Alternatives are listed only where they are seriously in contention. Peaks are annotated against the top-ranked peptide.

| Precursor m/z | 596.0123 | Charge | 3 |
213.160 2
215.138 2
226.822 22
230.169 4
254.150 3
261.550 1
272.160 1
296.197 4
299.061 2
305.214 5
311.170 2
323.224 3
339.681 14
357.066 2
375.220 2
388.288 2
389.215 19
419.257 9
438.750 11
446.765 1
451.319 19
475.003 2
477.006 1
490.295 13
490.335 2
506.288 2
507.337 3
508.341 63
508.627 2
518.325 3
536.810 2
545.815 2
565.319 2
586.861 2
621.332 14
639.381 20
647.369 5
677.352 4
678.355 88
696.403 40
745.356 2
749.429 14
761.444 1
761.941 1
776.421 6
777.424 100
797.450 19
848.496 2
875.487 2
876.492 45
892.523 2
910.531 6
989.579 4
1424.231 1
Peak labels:
213.160 → int(VL)
215.138 → int(LT)
254.150 → int(LTG-H2O)
272.160 → int(LTG)
305.214 → cleaved tag
419.257 → b(1)
446.765 → y(6)-H2O++
451.319 → y(1)
490.295 → b(2)
508.341 → y(2)
621.332 → b(3)
639.381 → y(3)
678.355 → b(4)
696.403 → y(4)
749.429 → a(5)
777.424 → b(5)
797.450 → y(5)
848.496 → a(6)
876.492 → b(6)
892.523 → y(6)-H2O
910.531 → y(6)
989.579 → b(7)
Possible peptides:
#1 (tmtpro)-NAMGVVLTGMGK(tmtpro), probability 0.99
Formula: C65[13C]14H138N16[15N]4O21S2; Calculated mass: 1785.0138 Da; Precursor mass error: +0.7 ppm; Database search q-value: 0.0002; Protein's organism: Bdellovibrio bacteriovorus; Measured neutral mass: 1785.015 Da

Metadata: Species of origin: Bdellovibrio bacteriovorus HD100. Sample conditions: strain: HD100 and K-12 MG1655; material: cell pellet; genotype: wild type; medium: Ca/HEPES buffer. Digestion protease: trypsin. Mass spectrometer used: Orbitrap Fusion Lumos.